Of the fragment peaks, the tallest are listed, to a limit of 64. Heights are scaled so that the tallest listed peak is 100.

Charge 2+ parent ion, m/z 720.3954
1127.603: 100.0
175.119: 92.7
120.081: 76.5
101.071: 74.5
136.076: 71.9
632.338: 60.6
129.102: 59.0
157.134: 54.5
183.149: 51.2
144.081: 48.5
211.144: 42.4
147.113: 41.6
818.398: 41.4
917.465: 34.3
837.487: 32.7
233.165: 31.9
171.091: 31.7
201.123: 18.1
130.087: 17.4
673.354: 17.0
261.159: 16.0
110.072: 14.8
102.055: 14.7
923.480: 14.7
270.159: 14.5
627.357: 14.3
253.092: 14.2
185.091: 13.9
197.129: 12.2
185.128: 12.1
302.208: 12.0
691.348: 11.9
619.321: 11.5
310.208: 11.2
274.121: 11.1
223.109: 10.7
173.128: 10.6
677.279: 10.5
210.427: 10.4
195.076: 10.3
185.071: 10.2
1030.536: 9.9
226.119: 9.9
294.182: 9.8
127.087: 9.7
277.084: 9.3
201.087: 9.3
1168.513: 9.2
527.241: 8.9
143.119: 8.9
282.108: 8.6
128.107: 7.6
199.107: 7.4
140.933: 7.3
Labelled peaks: y_1 +R = 175.119; y_5 = 632.338; y_7 +AD = 818.398; y_8 +V = 917.465; y_9 +I = 1030.536; y_10 +P = 1127.603; b_2 +AL = 185.128; y_11-H2O 2+ = 619.321; a_2 = 157.134; imm Q = 101.071; imm E = 102.055
Peptide matches:
* ALQPIVADISQER - confident, 99%
Modifications: none
Chemical formula: C62H106N18O21
Monoisotopic mass: 1438.7780 Da
Explained intensity: 37%
From protein: YbaK/aminoacyl-tRNA synthetase-associated domain-containing protein (PTTT1_LOCUS49596, A0A8J9X837)
Residues: 225-237
Taxon: Phaeodactylum tricornutum
Precursor neutral mass: 1438.776 Da

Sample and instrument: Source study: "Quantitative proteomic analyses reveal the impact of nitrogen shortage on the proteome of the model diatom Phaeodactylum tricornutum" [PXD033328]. Sample species: Phaeodactylum tricornutum. Experimental condition: strain: Pt1 CCMP2561; material: cells; time: 7 days. Protease used: trypsin. The peptide ions were fragmented by HCD; the mass spectrometer was Q Exactive HF.